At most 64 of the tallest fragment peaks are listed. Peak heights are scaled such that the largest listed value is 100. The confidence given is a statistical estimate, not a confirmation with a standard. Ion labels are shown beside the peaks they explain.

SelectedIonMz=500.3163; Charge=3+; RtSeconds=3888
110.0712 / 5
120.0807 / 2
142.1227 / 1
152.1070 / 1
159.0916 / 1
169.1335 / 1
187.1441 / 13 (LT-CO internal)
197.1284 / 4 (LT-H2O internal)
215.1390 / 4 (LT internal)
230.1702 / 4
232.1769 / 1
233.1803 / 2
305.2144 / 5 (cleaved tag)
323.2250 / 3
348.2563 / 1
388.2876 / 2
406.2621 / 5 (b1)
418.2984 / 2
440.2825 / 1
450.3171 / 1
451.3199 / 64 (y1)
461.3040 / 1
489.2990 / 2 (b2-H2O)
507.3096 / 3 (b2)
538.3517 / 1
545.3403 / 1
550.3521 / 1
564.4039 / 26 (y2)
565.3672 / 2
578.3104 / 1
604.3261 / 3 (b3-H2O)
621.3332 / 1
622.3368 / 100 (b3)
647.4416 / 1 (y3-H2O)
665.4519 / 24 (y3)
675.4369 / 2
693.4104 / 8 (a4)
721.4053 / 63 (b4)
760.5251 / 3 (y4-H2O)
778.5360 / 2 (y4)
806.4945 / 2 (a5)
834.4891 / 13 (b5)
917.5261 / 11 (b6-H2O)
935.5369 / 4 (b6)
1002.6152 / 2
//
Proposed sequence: [TMTpro]-TTDVLTIK[TMTpro]
Chance of being right: 99%
Molecular formula: C55[13C]14H121N11[15N]4O20; Calculated monoisotopic mass: 1497.9263 Da; Explained intensity: 89%; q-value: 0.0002; Source protein: Mitochondrial ribosomal protein S35 (Mrps35, A0ABK0LF84); Taxon: Rattus norvegicus; Neutral mass: 1497.927 Da; Residues whose order the peaks leave open: none

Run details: In terms of species, the sample is from Rattus norvegicus. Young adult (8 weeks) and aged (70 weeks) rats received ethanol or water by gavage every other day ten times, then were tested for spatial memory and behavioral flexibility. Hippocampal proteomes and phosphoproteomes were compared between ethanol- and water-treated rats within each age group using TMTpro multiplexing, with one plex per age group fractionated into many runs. Experimental condition: material: hippocampus; time: aged (70 weeks old at start); tmt mix: ethanol gavage and water gavage rats; fraction: 7. The proteins had been digested by trypsin. Tandem mass spectra were obtained on Q Exactive HF.